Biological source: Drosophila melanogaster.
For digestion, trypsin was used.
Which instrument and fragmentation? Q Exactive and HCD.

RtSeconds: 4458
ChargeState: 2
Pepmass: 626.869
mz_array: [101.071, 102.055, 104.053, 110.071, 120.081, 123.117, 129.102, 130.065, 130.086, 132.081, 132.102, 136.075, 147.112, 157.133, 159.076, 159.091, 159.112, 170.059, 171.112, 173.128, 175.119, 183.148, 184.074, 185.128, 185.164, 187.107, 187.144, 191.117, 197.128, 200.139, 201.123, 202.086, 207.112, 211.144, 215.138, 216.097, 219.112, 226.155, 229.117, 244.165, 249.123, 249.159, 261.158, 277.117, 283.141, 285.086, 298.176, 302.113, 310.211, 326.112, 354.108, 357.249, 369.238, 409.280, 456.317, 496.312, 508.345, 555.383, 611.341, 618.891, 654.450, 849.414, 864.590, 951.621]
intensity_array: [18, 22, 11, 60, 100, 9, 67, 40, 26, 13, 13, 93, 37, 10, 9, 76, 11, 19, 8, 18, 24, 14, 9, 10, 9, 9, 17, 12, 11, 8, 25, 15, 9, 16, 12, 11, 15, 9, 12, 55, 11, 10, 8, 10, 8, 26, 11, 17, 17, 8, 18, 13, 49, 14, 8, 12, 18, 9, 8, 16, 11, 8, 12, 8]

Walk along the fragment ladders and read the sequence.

For the precursor at m/z 626.869 in charge state 2+, the neutral mass is 1251.723 Da.

The y series is read from the C-terminus and starts from water plus a proton (19.018):
y1 147.112: +128.094 = K
y2 244.165: +97.053 = P
y3 357.249: +113.084 = L/I
y4 456.317: +99.068 = V
y5 555.383: +99.066 = V
y6 654.450: +99.067 = V
y8 864.590: +210.140 = a gap (could be L/I + P, in either order)
y9 951.621: +87.031 = S
Difference between MH+ and the last y ion: 301.11 = a gap (could be D + W, in either order)

From these steps alone: [301.11 Da]S[210.140 Da]VVVLPK. Any L could be I.

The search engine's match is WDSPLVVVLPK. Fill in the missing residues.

WD weighs 301.106, for the gap of 301.11.
PL weighs 210.137, for the gap of 210.140.
Its calculated mass is 1251.723 Da, and the precursor gives 1251.723.

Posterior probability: 0.99
Assigned peaks:
- y1-H2O, 129.10
- y1-NH3, 130.09
- y1, 147.11
- Imm-W, 159.09
- y2-H2O, 226.16
- y2, 244.17
- int SPL, 298.18
- b2, 302.11
- int PLV, 310.21
- y3, 357.25
- int PLVV, 409.28
- y4, 456.32
- int PLVVV, 508.35
- y5, 555.38
- y6, 654.45
- y8, 864.59
- y9, 951.62